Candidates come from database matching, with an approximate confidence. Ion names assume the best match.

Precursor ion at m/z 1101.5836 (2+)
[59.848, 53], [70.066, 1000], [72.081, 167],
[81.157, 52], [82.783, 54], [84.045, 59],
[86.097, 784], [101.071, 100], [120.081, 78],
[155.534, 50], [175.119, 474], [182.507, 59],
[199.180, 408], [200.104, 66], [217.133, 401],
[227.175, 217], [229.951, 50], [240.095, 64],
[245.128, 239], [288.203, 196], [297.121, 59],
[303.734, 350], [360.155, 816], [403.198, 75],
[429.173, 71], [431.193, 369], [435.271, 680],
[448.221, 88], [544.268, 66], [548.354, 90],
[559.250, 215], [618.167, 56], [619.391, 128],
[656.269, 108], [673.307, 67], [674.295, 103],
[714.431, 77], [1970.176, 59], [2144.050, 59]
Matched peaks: 175.119 y_1, 288.203 y_2, 435.271 y_3, 548.354 y_4, 619.391 y_5, 227.175 b_2, 199.180 a_2, 200.104 AQ internal, 217.133 PF-CO internal, 245.128 PF internal, 360.155 PFD internal, 429.173 DAQN internal, 431.193 PFDA internal, 559.250 PFDAQ internal, 70.066 imm P, 72.081 imm V, 84.045 imm Q-NH3, 86.097 imm L/I, 101.071 imm Q, 120.081 imm F
Call: ILPFDAQNVLDNQDAIFIR
Conf.: probable, 90%
Lower-ranked matches: none close
Calculated mass: 2201.1481 Da
Intensity explained: 81%
Bond coverage: 6 of 18
Source protein: UDP-N-acetylmuramate--L-alanine ligase (murC, A0ABN9YP13)
Taxon: Fructobacillus tropaeoli
Precursor neutral mass: 2201.153 Da

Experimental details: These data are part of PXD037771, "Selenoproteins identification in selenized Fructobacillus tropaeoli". Organism(s): Fructobacillus tropaeoli. The sample: strain: CRL 2034; material: cell-free extract; medium: MRSf; time: 24 h growth; extract: size-exclusion chromatography selenium peak fraction, trypsin digest. Digestion: trypsin. Instrument: Q Exactive HF, HCD.